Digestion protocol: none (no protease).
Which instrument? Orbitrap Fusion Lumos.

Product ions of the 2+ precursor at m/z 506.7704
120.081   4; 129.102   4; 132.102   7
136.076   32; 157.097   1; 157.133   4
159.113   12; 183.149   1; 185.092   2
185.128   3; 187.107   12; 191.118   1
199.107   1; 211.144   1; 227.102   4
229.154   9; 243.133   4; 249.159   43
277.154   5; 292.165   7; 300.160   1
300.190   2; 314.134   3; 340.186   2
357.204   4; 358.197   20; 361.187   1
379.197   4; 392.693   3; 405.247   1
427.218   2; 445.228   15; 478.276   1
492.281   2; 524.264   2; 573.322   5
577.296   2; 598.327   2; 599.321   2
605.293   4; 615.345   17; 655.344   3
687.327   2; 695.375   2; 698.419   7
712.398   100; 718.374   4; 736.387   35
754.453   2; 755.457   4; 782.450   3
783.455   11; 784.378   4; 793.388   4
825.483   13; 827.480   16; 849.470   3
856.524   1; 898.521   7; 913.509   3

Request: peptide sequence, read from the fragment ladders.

At charge 2+, a precursor m/z of 506.7704 gives a neutral mass of 1011.526 Da.

The y series is read from the C-terminus and starts from water plus a proton (19.018):
y1 132.102: +113.084 = L/I
y3 358.197: +226.095 = a gap that fits E + P (order open)
y4 445.228: +87.031 = S
y5 573.322: +128.094 = K
y6 736.387: +163.065 = Y
y7 849.470: +113.083 = L/I
Last y ion to whole peptide (MH+): 163.06 = Y

b ladder, starting at 1.007 for a proton, read from the N-terminus:
b2 277.154: +276.147 = a gap that fits L/I + Y (order open)
b(n) 655.344: +378.190 = an open gap
Remainder from the last b ion to MH+ minus water: 339.18 = an open gap

Together the steps give YLYKS<226.095>L, with each open stretch written as its mass. Each L may be isoleucine.

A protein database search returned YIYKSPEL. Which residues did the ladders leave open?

PE weighs 226.095, for the gap of 226.095.
Whole peptide: calculated 1011.528 Da, measured 1011.526.

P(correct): 0.99
Peak assignments: 132.10 = y1, 136.08 = Y immonium, 243.13 = y2-H2O, 249.16 = a2, 277.15 = b2, 314.13 = SPE internal, 340.19 = y3-H2O, 358.20 = y3, 361.19 = YKS-H2O internal, 379.20 = YKS internal, 405.25 = IYK internal, 427.22 = y4-H2O, 445.23 = y4, 492.28 = IYKS internal, 573.32 = y5, 655.34 = b5, 718.37 = y6-H2O, 736.39 = y6, 849.47 = y7